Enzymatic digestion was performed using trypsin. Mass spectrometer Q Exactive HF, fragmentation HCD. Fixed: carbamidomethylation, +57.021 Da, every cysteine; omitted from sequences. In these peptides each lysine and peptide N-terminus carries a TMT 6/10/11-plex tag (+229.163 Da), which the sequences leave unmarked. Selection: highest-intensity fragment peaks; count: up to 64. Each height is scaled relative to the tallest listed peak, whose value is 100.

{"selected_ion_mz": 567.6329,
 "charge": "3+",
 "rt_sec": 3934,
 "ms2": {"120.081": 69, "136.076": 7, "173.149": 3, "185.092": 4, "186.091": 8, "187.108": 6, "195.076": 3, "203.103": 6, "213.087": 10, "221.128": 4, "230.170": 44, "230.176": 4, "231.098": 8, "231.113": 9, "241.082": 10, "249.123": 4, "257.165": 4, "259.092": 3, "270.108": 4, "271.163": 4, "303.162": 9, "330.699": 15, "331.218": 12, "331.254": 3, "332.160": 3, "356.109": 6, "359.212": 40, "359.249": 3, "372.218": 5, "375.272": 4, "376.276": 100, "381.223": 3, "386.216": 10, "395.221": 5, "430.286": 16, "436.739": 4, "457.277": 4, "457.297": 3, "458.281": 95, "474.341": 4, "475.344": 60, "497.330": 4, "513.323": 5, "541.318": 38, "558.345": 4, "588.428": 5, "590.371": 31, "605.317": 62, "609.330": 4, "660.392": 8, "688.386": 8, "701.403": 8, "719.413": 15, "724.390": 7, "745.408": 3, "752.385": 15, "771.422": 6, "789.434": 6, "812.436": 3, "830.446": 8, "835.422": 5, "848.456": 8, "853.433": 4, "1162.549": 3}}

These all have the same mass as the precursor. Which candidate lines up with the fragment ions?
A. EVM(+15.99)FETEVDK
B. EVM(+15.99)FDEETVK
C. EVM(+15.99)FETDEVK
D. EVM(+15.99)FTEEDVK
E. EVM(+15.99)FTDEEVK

D, which is EVM(+15.99)FTEEDVK. Matching b and y ions: 7 for A, 6 for B, 7 for C, 10 for D and 8 for E.

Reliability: firm
Explained peaks:
120.081 imm(F)
203.103 internal TE-CO
213.087 internal TE-H2O
221.128 internal FT-CO
230.170 cleaved tag
231.098 internal TE
231.113 internal FT-H2O
241.082 internal EE-H2O
249.123 internal FT
259.092 internal EE
331.218 a1+
359.212 b1+
359.249 y1-NH3+
376.276 y1+
430.286 a2+
458.281 b2+
475.344 y2+
541.318 b3-CH4SO+
590.371 y3+
605.317 b3+
688.386 b4-CH4SO+
701.403 y4-H2O+
719.413 y4+
724.390 a4+
752.385 b4+
789.434 b5-CH4SO+
830.446 y5-H2O+
835.422 b5-H2O+
848.456 y5+
853.433 b5+
1162.549 b8-CH4SO+